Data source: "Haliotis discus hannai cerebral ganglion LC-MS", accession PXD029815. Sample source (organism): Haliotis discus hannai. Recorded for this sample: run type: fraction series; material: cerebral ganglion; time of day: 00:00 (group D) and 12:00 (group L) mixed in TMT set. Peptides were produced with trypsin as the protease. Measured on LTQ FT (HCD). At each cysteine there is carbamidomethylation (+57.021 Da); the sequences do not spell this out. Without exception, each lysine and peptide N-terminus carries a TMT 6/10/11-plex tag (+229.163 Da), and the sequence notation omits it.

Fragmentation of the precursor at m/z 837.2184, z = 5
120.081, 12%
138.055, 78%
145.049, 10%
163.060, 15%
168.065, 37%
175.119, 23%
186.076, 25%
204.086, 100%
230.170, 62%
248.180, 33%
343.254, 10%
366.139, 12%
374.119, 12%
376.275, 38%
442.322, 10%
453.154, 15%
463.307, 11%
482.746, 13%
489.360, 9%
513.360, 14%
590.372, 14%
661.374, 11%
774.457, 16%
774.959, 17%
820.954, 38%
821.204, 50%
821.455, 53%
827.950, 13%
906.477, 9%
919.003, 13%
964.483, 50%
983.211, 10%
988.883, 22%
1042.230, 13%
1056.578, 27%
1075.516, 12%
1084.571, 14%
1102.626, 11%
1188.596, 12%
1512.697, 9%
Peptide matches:
* LVATN(HexNAc2Hex5)GTELSSDLLKPPTIEHDR with an M+1 precursor: 90%
Modifications: an N-glycan of composition HexNAc2Hex5 on N5
Formula: C170[13C]8H296N34[15N]2O77
Monoisotopic mass: 4180.0562 Da
Cleavages seen: 8 of 22
Protein: Hemocyanin type 2 (A0A7R6MNQ8)
Precursor neutral mass: 4181.056 Da (M+1 peak)
Order not shown by the fragments: T4-L9, S10-D12, P16-D22
Assigned peaks: HexNAc = 204.09; HexNAc fragment = 138.06; intact tag = 230.17; y8+ = 964.48; HexNAc-2H2O = 168.07; Y1+++ = 1056.58; HexNAc-H2O = 186.08; y1+ = 175.12; Y0+++ = 988.88; y11++ isotope = 774.96; y11++ = 774.46; b3+ = 513.36; y14++ = 919.00; y8++ = 482.75; HexHexNAc = 366.14; y9++ = 661.37; b1+ = 343.25; b2+ = 442.32